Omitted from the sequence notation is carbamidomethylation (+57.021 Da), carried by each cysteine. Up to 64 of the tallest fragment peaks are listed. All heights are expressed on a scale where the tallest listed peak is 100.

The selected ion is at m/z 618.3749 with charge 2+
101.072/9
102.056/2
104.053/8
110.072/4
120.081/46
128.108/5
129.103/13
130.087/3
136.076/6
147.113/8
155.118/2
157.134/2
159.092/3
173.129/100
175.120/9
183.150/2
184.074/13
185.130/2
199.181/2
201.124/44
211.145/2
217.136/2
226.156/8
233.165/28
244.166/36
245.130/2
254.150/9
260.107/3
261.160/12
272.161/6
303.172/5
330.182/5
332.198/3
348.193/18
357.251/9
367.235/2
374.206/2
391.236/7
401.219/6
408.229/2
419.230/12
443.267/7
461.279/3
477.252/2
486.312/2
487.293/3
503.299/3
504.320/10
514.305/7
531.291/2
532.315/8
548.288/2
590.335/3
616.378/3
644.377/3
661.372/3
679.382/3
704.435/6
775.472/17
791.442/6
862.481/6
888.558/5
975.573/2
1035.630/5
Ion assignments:
ion	m/z
y(1)	147.11
y(2)	244.17
y(3)	357.25
y(4)	504.32
y(6)	704.44
y(7)	775.47
y(8)	888.56
y(9)	1035.63
b(2)	201.12
b(3)	348.19
b(4)	461.28
b(5)	532.32
y(1)-H2O	129.10
y(1)-NH3	130.09
y(2)-H2O	226.16
y(4)-H2O	486.31
y(4)-NH3	487.29
b(3)-H2O	330.18
b(4)-H2O	443.27
b(5)-H2O	514.31
a(2)	173.13
internal IA-CO	157.13
internal LP-CO	183.15
internal IA	185.13
internal LP	211.15
internal FI-CO	233.17
internal IAS-H2O	254.15
internal FI	261.16
internal IAS	272.16
internal FIA	332.20
internal FIAS	419.23
imm(F)	120.08
What it could be: {"TVFIASLFLPK": "99%"}
Molecular formula: C62H98N12O14
Theoretical neutral mass: 1234.7325 Da
Error: +2.2 ppm
Intensity explained: 77%
Organism: Neurospora crassa
Observed mass: 1234.735 Da

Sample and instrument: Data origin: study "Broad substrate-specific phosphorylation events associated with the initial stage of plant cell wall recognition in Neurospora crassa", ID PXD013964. The biological material was derived from Neurospora crassa. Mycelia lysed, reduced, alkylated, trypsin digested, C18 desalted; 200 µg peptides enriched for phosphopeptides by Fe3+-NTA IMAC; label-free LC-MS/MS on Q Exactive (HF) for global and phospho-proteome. Sample conditions: strain: FGSC 2489; genotype: wild type; medium: Vogel's salts, pre-grown on 2% sucrose; treatment: D-xylose; dose: 2 mM; time: 2 minute. Enzymatic digestion was performed using trypsin.